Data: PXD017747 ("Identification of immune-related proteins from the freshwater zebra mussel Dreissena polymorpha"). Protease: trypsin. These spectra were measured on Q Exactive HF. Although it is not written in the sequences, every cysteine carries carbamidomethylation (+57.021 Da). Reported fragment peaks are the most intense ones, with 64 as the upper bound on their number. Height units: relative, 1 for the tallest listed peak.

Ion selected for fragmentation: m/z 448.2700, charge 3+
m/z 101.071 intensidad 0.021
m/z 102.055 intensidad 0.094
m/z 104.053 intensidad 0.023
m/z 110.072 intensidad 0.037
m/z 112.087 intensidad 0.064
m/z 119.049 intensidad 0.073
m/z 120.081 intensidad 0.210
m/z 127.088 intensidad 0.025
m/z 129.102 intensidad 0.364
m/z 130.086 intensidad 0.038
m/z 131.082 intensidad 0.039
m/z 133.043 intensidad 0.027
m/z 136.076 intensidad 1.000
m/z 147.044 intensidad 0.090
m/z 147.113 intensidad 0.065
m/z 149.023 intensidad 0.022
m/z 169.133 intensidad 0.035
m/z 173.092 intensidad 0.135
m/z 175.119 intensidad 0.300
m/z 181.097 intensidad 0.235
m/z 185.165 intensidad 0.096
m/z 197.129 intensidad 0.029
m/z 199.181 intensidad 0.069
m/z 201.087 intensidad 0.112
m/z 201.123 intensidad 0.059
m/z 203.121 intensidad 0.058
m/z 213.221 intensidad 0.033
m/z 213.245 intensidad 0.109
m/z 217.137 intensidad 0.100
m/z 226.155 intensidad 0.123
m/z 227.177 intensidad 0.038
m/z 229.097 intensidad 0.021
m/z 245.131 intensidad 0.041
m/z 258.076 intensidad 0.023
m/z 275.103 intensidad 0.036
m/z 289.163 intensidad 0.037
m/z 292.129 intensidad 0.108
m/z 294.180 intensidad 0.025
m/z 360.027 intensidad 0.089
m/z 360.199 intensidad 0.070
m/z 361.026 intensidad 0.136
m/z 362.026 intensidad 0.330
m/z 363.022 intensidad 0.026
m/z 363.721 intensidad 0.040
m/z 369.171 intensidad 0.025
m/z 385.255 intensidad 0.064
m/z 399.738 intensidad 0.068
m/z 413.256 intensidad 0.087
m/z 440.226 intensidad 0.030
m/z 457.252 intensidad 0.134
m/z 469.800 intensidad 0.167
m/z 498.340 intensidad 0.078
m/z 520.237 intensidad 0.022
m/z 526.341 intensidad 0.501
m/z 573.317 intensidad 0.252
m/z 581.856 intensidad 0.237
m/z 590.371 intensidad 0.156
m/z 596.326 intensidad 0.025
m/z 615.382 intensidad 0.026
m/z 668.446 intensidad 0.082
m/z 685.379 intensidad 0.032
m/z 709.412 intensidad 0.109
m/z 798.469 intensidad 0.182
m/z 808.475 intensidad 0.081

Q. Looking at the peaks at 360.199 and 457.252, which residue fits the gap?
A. Between the peaks lies a gap of 97.053, matching proline (P), for which the residue mass is 97.053.

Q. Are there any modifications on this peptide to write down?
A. No.

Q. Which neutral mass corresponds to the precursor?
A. Computed: 1341.788 Da. Method: (m/z − 1.00728) × 3.

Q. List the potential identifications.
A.
- YQLLVLRPGQR (prob. 99%)

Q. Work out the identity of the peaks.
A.
- 175.119: y1
- 360.199: y3
- 457.252: y4
- 363.721: y6^2
- 413.256: y7^2
- 469.800: y8^2
- 526.341: y9^2
- 590.371: y10^2
- 292.129: b2
- 440.226: y4-NH3
- 596.326: y5-NH3
- 709.412: y6-NH3
- 808.475: y7-NH3
- 581.856: y10-NH3^2
- 275.103: b2-NH3
- 199.181: internal LL-CO
- 227.177: internal LL
- 101.071: imm(Q)
- 112.087: imm(R-NH3)
- 136.076: imm(Y)